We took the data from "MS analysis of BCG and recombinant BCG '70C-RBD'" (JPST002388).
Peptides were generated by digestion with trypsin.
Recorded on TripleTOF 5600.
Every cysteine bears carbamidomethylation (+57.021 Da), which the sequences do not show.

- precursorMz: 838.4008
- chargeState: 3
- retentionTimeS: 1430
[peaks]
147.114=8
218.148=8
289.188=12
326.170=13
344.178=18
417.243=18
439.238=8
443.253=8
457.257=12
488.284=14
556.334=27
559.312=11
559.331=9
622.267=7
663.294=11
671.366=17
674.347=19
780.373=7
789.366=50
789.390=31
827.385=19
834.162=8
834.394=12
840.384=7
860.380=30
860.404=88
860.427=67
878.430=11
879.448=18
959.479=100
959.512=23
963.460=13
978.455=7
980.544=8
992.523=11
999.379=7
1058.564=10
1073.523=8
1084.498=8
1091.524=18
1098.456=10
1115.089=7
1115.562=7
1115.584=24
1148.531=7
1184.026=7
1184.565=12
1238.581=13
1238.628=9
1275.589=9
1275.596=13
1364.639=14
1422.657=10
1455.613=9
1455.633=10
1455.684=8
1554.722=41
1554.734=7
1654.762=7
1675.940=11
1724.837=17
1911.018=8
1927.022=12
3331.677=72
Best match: ITELVDYEQFCGVVADDAAQAAK, probability 0.99
PTMs: only the fixed ones; Chemical formula: C109H169N27O39S; Calculated monoisotopic mass: 2512.1792 Da; Precursor error: +0.6 ppm; Matched intensity: 52%; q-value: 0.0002; Observed mass: 2512.181 Da; Residues whose order the peaks leave open: I1-E3
Annotated peaks: 147.114 y(1), 218.148 y(2), 289.188 y(3), 326.170 b(3)-H2O, 344.178 b(3), 417.243 y(4), 457.257 b(4), 488.284 y(5), 556.334 b(5), 559.312 y(6), 671.366 b(6), 674.347 y(7), 789.366 y(8), 840.384 y(16)^2, 860.404 y(9), 959.479 y(10), 963.460 b(8), 1058.564 y(11), 1073.523 b(9)-H2O, 1091.524 b(9), 1115.562 y(12), 1238.581 b(10), 1275.596 y(13), 1422.657 y(14), 1455.633 b(12), 1554.722 b(13), 1724.837 b(15)